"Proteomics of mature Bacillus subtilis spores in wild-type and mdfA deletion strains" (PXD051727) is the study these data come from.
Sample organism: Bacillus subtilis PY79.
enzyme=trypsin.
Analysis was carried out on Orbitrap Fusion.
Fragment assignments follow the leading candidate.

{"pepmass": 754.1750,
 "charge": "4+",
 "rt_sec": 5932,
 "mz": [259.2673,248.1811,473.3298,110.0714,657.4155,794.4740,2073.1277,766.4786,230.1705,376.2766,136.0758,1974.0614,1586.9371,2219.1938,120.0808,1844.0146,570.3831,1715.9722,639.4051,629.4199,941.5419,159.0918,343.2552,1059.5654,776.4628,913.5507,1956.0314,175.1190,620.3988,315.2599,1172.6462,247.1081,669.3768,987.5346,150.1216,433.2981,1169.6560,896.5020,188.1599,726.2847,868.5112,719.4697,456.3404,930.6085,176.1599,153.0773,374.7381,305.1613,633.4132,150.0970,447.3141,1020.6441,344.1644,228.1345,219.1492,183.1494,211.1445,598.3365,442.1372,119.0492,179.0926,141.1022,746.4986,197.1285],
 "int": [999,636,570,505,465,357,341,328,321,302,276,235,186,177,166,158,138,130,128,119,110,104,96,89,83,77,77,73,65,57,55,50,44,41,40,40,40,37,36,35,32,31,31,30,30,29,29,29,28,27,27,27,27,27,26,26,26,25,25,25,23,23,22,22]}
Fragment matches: 110.0714 -> imm H, 120.0808 -> imm F, 136.0758 -> imm Y, 175.1190 -> y1, 228.1345 -> internal NI, 230.1705 -> intact tag, 305.1613 -> y2-17, 315.2599 -> a1, 343.2552 -> b1, 456.3404 -> b2, 570.3831 -> b4, 598.3365 -> y4, 629.4199 -> a5, 639.4051 -> b5-18, 657.4155 -> b5, 669.3768 -> y5, 766.4786 -> a6, 776.4628 -> b6-18, 794.4740 -> b6, 896.5020 -> y7, 913.5507 -> a7, 941.5419 -> b7, 987.5346 -> y14(2+), 1059.5654 -> y8, 1169.6560 -> b9, 1172.6462 -> y9, 1586.9371 -> y11, 1715.9722 -> y12, 1974.0614 -> y14, 2073.1277 -> y15
Possible sequences:
1. [+229.1629]-IIGGSHFVEEEGK[+229.1629]IYNIAYLFR | 0.90
Calculated mass: 3012.6479 Da; Precursor error: +7.6 ppm; Protein match: Probable hydrolase YhcX (yhcX, P54608); Location: 314-335; Protein's organism: Bacillus subtilis; Cleavage: one end was not made by the enzyme